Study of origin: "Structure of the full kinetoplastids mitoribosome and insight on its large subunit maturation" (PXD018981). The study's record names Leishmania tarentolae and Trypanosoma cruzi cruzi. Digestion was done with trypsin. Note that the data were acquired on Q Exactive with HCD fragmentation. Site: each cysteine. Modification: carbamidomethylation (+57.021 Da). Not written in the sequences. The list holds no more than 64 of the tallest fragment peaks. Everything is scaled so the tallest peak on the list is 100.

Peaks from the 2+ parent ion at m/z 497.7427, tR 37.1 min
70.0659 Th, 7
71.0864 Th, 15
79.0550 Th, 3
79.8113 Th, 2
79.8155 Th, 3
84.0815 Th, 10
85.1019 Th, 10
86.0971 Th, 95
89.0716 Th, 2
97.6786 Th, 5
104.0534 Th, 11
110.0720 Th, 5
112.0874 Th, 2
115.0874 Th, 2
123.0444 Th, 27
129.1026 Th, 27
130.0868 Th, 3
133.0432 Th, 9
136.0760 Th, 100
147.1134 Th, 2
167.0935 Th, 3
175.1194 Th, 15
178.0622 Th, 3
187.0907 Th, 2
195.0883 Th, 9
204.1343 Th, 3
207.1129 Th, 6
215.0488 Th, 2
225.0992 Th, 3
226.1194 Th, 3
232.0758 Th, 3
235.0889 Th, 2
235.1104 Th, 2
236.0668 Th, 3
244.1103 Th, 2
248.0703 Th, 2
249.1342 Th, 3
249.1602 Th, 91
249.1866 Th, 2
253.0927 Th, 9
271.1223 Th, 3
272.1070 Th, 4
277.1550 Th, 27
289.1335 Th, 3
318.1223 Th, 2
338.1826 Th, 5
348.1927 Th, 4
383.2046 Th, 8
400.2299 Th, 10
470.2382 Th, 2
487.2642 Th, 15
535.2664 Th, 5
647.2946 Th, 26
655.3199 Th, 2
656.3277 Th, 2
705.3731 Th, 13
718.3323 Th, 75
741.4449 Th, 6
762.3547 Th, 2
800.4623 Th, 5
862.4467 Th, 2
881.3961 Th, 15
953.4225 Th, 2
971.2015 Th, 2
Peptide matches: {"LYACSPQR": "99%"}
PTMs: only the fixed ones
Chemical formula: C42H67N13O13S
Calculated monoisotopic mass: 993.4702 Da
Error: +0.6 ppm
Bond coverage: 6 of 7
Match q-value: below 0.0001
Source protein: [acyl-carrier-protein] S-malonyltransferase (LtaPh_3535100, A0A640KTC9)
Protein's organism: Leishmania tarentolae
Measured neutral mass: 993.471 Da
Residues the ladder does not order: P6-Q7
Identified fragments: 175.1194 [y(1) +R], 400.2299 [y(3) +PQ], 487.2642 [y(4) +S], 647.2946 [y(5) +C], 718.3323 [y(6) +A], 881.3961 [y(7) +Y], 277.1550 [b(2) +LY], 348.1927 [b(3) +A], 383.2046 [y(3)-NH3], 470.2382 [y(4)-NH3], 249.1602 [a(2)], 207.1129 [int YA-CO], 226.1194 [int PQ], 232.0758 [int AC], 235.1104 [int YA], 248.0703 [int CS], 70.0659 [Imm-P], 86.0971 [Imm-L/I], 112.0874 [Imm-R-NH3], 133.0432 [Imm-C(cam)], 136.0760 [Imm-Y]